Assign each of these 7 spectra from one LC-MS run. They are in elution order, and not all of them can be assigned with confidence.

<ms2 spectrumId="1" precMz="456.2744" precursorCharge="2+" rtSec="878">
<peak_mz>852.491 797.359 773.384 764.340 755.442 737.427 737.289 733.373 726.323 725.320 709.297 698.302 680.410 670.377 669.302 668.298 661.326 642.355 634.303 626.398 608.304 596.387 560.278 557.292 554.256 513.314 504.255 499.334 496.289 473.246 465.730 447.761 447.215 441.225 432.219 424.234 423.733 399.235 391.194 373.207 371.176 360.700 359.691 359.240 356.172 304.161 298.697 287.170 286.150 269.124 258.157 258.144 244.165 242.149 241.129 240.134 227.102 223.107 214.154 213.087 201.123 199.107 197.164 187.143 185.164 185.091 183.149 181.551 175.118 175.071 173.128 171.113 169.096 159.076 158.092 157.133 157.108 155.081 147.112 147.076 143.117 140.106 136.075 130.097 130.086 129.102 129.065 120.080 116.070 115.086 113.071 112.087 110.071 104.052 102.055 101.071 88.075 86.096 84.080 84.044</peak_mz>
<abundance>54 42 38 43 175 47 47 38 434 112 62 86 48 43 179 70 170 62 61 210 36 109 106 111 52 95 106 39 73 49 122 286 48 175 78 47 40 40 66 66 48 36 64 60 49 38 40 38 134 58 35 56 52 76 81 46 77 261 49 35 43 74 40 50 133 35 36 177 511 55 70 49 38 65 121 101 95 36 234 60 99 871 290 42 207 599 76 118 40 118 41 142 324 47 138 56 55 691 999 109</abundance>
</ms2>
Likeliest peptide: REPLK[Propionyl]GR (high, 90%)
Error: -0.7 ppm
Assignments:
E-H2O immonium: 84.04
L/I immonium: 86.10
E immonium: 102.06
R-NH3 immonium: 112.09
y(1)-H2O: 157.11
y(1)-NH3: 158.09
y(1): 175.12
b(4)-NH3(2+): 240.13
a(2): 258.16
b(2)-NH3: 269.12
b(2): 286.15
b(6)-NH3(2+): 360.70
y(3)-NH3: 399.24
parent-NH3(2+): 447.76
b(4): 496.29
y(5): 626.40
b(5): 680.41
b(6): 737.43
y(6): 755.44

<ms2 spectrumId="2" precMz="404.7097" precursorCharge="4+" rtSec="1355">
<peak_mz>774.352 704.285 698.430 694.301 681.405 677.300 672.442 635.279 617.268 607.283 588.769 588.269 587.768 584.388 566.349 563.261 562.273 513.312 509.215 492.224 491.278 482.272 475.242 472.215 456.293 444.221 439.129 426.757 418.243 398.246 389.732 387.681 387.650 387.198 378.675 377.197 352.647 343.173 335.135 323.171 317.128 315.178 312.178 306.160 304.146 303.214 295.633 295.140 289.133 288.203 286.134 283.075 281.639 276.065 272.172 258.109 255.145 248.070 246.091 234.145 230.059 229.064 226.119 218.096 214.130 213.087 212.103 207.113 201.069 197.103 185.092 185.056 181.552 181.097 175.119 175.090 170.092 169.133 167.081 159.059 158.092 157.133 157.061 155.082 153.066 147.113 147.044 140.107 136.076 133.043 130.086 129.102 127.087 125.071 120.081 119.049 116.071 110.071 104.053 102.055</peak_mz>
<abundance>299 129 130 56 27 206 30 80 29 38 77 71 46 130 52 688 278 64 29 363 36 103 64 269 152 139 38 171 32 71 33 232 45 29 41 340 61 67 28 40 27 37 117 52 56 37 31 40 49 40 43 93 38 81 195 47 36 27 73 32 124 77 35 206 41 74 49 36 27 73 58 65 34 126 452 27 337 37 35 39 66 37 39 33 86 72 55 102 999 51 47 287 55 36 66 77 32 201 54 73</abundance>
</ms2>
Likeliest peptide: GREEYEGPNKK[Propionyl]PR (high, 90%)
Error: -1.1 ppm
Assignments:
E immonium: 102.06
Y immonium: 136.08
y(1)-NH3: 158.09
y(1): 175.12
b(2)-NH3: 197.10
b(2): 214.13
y(2)-NH3: 255.15
y(2): 272.17
a(3): 315.18
b(3): 343.17
y(6)-NH3(2+): 389.73
y(6)(2+): 398.25
y(7)-NH3(2+): 418.24
y(7)(2+): 426.76
a(4): 444.22
y(3): 456.29
b(4): 472.22
y(8)-H2O(2+): 482.27
y(8)(2+): 491.28
y(4): 584.39
a(5): 607.28
b(5)-H2O: 617.27
b(5): 635.28
y(5)-NH3: 681.41
y(5): 698.43

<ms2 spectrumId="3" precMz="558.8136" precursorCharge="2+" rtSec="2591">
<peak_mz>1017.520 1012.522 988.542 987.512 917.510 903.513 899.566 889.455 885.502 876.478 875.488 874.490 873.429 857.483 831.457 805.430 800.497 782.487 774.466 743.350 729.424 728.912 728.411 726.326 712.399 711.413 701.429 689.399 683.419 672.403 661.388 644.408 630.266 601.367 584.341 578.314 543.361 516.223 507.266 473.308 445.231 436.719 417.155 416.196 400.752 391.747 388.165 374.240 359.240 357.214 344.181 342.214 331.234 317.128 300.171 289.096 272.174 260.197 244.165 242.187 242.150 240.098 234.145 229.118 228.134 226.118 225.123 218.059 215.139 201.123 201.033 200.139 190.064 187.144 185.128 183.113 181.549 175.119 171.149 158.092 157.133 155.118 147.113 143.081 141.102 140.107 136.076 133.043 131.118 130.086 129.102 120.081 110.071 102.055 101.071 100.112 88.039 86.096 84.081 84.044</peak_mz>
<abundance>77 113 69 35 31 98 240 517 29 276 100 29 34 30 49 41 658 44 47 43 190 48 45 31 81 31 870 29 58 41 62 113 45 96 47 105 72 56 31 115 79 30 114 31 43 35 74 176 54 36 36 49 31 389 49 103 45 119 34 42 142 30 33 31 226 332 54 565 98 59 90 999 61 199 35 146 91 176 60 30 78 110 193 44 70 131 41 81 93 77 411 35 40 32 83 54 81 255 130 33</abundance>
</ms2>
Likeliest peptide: GC[Carbamidomethyl]VVGTK[Propionyl]K[Propionyl]R (high, 90%)
Error: +0.5 ppm
Assignments:
C(cam) immonium: 133.04
y(1)-NH3: 158.09
y(1): 175.12
a(2): 190.06
b(2): 218.06
b(3): 317.13
y(2)-NH3: 342.21
int(VVGT): 357.21
y(2): 359.24
y(6)-H2O(2+): 391.75
y(6)(2+): 400.75
b(4): 416.20
y(3): 543.36
y(4): 644.41
y(5)-H2O: 683.42
y(5): 701.43
y(6)-H2O: 782.49
y(6): 800.50
y(7): 899.57

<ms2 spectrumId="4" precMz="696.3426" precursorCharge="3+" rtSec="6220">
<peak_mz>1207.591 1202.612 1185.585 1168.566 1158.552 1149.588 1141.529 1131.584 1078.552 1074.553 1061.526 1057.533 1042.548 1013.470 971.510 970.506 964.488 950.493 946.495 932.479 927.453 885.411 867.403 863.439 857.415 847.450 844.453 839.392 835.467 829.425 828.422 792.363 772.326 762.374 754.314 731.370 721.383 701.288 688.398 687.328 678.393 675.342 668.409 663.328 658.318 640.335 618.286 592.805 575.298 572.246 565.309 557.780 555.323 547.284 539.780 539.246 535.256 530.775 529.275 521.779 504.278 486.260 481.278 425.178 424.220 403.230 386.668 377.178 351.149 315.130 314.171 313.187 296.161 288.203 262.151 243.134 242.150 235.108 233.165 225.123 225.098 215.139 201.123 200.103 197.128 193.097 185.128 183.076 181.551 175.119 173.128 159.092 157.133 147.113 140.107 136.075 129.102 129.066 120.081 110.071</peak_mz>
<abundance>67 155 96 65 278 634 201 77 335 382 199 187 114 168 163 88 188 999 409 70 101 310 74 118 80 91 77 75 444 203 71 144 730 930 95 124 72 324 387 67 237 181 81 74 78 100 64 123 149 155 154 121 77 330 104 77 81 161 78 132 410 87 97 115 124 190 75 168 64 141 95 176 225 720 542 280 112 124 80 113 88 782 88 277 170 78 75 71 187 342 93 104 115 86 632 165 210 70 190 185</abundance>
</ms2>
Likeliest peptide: HSEAFEALQQK[Propionyl]SQGLDSR (high, 90%)
Error: -0.9 ppm
Assignments:
H immonium: 110.07
F immonium: 120.08
y(1): 175.12
b(2): 225.10
y(2): 262.15
int(EAL-H2O): 296.16
int(ALQ): 313.19
int(EAL): 314.17
b(6)(2+): 351.15
y(3): 377.18
b(7)(2+): 386.67
b(4): 425.18
y(5)-H2O: 529.28
y(5): 547.28
b(5): 572.25
y(10)-H2O(2+): 592.81
y(6)-NH3: 658.32
b(11)(2+): 663.33
y(6): 675.34
b(6): 701.29
b(7)-H2O: 754.31
y(7): 762.37
b(7): 772.33
a(8): 857.42
b(8)-H2O: 867.40
b(8): 885.41
y(8): 946.50
b(9): 1013.47
y(9)-NH3: 1057.53
y(9): 1074.55
b(10): 1141.53
y(10)-NH3: 1185.59
y(10): 1202.61

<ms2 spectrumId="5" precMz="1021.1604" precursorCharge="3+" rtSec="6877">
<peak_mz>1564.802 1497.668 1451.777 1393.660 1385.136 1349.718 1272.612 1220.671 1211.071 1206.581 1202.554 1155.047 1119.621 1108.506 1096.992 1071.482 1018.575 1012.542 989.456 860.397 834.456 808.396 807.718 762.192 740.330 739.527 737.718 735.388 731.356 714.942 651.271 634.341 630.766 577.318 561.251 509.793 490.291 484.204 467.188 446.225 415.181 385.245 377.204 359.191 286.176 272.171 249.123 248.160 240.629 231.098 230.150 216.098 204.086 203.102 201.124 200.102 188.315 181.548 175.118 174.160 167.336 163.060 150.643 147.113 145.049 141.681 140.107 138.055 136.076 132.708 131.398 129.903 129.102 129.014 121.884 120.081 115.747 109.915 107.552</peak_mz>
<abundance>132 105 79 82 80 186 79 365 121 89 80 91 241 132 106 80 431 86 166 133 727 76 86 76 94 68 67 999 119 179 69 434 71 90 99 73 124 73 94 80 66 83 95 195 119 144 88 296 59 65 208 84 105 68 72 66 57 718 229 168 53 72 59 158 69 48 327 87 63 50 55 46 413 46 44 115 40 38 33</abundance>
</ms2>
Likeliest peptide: TKSEN[Deamidated]GLEFTSSGSANTETTK[Propionyl]VTGSLETK (high, 90%)
Error: -0.9 ppm
Assignments:
F immonium: 120.08
y(1)-H2O: 129.10
y(1): 147.11
int(VT): 201.12
int(TT): 203.10
int(NT): 216.10
b(2): 230.15
int(TE): 231.10
y(2): 248.16
int(FT): 249.12
int(TK[Propionyl]): 286.18
y(3)-H2O: 359.19
y(3): 377.20
int(TK[Propionyl]V): 385.25
int(EN[Deamidated]GL): 415.18
b(4): 446.23
y(4): 490.29
y(9)(2+): 509.79
b(5): 561.25
y(5): 577.32
y(6): 634.34
b(7): 731.36
y(7): 735.39
b(15)-H2O(2+): 740.33
y(8): 834.46
b(8): 860.40
b(9)-H2O: 989.46
y(9): 1018.58
b(10): 1108.51
y(10): 1119.62
b(22)-H2O(2+): 1155.05
y(11): 1220.67
y(12): 1349.72
b(15): 1497.67
y(14): 1564.80

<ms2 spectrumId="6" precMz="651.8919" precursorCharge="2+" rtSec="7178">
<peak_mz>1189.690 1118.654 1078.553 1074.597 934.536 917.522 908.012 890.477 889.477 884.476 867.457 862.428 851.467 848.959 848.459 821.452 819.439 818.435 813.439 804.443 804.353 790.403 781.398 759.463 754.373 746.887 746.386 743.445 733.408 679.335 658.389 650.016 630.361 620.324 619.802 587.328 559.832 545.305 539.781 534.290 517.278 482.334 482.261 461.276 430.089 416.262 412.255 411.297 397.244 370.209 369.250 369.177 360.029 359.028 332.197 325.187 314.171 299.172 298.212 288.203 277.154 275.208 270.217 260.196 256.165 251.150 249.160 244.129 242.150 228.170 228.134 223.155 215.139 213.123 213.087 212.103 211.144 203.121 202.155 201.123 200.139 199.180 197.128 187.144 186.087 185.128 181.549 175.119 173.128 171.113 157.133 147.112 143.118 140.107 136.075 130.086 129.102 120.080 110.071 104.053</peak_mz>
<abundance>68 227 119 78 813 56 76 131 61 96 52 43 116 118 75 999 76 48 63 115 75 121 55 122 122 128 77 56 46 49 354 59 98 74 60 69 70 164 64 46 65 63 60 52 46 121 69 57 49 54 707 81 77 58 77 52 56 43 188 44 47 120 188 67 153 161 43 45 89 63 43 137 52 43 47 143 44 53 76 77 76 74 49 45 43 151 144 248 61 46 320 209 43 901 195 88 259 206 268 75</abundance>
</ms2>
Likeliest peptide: LAK[Propionyl]LYLEQLR (high, 90%)
Error: -1.1 ppm
Assignments:
Y immonium: 136.08
a(2): 157.13
y(1): 175.12
b(2): 185.13
y(2): 288.20
b(3): 369.25
y(3): 416.26
int(K[Propionyl]LY): 461.28
b(4): 482.33
y(4): 545.31
y(8)(2+): 559.83
y(5): 658.39
y(6): 821.45
y(7): 934.54
y(8): 1118.65
y(9): 1189.69

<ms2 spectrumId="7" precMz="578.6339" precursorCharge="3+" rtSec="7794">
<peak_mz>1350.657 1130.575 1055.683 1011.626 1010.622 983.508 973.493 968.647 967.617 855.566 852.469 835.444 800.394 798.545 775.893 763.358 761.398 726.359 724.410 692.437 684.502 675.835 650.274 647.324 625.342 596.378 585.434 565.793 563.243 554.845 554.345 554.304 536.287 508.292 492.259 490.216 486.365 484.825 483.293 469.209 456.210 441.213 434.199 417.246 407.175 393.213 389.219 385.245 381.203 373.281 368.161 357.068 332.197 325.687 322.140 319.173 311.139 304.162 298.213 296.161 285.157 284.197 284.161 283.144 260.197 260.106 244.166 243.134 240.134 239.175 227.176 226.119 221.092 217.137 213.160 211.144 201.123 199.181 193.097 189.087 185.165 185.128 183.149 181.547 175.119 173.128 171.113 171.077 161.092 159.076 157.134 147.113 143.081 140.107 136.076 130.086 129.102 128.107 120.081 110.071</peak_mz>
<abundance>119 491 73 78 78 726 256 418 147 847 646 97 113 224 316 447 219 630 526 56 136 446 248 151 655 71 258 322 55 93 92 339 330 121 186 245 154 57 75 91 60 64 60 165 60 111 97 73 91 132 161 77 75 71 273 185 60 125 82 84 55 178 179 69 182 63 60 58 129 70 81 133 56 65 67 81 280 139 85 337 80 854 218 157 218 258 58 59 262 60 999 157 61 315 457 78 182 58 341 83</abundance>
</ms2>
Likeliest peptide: FK[Propionyl]GFPQPILSEDGSR (low, 40%)
Assignments:
F immonium: 120.08
y(1): 175.12
y(3): 319.17
b(2): 332.20
b(6)(2+): 381.20
b(3): 389.22
y(4): 434.20
a(4): 508.29
b(4): 536.29
y(5): 563.24
y(6): 650.27
b(6): 761.40
y(7): 763.36
y(9): 973.49

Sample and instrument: Organisms in this study: Escherichia coli and Homo sapiens. Protein cleavage by trypsin. Fragmentation by HCD; spectra measured on Orbitrap Eclipse.